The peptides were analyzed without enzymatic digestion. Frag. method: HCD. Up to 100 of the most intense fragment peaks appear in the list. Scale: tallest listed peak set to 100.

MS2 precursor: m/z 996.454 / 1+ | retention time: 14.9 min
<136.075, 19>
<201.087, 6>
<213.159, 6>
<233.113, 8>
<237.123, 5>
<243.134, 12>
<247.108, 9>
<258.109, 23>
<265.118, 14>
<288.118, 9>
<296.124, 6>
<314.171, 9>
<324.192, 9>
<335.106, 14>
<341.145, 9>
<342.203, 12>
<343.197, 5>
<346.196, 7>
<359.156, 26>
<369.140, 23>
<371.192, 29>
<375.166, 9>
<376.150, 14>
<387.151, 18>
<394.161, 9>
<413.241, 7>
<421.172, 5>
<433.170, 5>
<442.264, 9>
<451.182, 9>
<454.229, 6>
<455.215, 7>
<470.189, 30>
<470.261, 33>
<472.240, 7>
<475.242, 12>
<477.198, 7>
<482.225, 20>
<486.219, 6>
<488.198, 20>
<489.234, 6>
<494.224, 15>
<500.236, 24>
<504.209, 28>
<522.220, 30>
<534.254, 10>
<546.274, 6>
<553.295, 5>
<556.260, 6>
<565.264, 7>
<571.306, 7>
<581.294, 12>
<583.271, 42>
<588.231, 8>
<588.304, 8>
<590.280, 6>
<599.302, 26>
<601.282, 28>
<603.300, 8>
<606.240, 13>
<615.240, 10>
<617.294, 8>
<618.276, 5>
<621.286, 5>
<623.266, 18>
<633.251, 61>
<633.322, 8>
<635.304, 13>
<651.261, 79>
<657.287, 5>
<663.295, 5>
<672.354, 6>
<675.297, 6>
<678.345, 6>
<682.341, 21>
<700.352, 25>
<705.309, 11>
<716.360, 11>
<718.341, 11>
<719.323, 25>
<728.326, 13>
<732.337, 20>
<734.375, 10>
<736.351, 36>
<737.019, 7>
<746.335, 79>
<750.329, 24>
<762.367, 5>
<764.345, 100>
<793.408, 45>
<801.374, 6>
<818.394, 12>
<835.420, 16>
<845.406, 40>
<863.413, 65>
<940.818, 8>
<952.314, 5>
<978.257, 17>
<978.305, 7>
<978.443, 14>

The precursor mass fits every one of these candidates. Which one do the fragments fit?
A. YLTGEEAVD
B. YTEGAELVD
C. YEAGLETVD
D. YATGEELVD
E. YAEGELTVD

B
b and y ions matched: 3 for A, 13 for B, 7 for C, 8 for D and 7 for E.

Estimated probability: 99%
Peak assignments: 136.075 -> immonium Y; 233.113 -> y2; 237.123 -> a2; 258.109 -> int(EGA); 265.118 -> b2; 288.118 -> int(TEG); 314.171 -> int(AEL); 324.192 -> int(ELV-18); 342.203 -> int(ELV); 346.196 -> y3; 359.156 -> int(TEGA); 371.192 -> int(GAEL); 387.151 -> int(EGAE); 394.161 -> b3; 413.241 -> int(AELV); 433.170 -> b4-18; 451.182 -> b4; 475.242 -> y4; 494.224 -> a5; 504.209 -> b5-18; 522.220 -> b5; 546.274 -> y5; 603.300 -> y6; 623.266 -> a6; 633.251 -> b6-18; 651.261 -> b6; 732.337 -> y7; 736.351 -> a7; 746.335 -> b7-18; 764.345 -> b7; 835.420 -> a8; 845.406 -> b8-18; 863.413 -> b8; 978.443 -> p-18